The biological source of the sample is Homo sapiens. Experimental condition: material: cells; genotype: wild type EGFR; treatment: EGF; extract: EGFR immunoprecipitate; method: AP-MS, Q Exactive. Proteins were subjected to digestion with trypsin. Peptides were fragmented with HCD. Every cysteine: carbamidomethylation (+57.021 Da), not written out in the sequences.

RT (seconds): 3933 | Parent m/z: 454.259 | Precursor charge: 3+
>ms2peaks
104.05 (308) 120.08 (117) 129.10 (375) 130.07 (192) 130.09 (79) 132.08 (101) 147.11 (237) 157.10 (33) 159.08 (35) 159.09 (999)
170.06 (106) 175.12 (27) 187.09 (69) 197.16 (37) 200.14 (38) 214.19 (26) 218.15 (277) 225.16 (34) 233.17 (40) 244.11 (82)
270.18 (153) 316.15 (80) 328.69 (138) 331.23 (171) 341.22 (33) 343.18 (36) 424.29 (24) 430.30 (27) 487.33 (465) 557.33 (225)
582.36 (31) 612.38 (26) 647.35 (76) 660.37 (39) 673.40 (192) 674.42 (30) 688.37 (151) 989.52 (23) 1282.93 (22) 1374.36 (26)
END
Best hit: KIISDMWGVLAK
P(correct): 99%
Mods: none | Calculated mass: 1359.7584 Da | Explained intensity: 82% | Bond coverage: 7 of 11 | Protein: Protein C-mannosyl-transferase DPY19L1 (DPY19L1, Q2PZI1) | Position in protein: 425-436 | Order not fixed by the main ion series: K1-D5
Assignments: 104.05 [Imm-M]; 129.10 [y1-H2O]; 130.09 [y1-NH3]; 147.11 [y1]; 157.10 [internal GV]; 159.09 [Imm-W]; 200.14 [y2-H2O]; 214.19 [a2]; 218.15 [y2]; 225.16 [b2-NH3]; 244.11 [internal WG]; 270.18 [internal GVL]; 316.15 [internal ISD]; 328.69 [y6-NH3^2+]; 331.23 [y3]; 341.22 [internal GVLA]; 343.18 [internal WGV]; 424.29 [b4-H2O]; 430.30 [y4]; 487.33 [y5]; 557.33 [b5]; 660.37 [a6]; 673.40 [y6]; 688.37 [b6]